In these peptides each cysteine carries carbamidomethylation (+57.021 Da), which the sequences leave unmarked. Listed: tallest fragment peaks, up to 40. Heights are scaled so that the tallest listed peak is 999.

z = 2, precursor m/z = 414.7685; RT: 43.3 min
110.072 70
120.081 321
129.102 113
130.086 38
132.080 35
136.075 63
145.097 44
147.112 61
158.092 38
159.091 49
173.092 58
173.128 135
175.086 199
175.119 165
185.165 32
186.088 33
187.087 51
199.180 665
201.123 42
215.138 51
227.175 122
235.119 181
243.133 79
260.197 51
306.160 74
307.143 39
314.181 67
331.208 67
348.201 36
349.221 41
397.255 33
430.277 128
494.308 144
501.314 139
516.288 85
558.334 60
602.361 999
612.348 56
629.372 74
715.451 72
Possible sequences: {"LITAVGVR": "99%"}
Bonds covered: 6 of 7; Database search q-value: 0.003; Termini: one end was not made by the enzyme
Fragment matches:
mz,ion
145.097,internal TA-28
158.092,y1-17
173.092,internal TA
175.119,y1
199.180,a2
215.138,internal IT
227.175,b2
314.181,y3-17
331.208,y3
349.221,y7-18^2+
430.277,y4
501.314,y5
602.361,y6
715.451,y7

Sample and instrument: The sample under study is from Homo sapiens. The sample: material: tumor tissue; clinical group: adamantinomatous craniopharyngioma. Protein digestion was performed with trypsin. Acquired on Q Exactive Plus with HCD.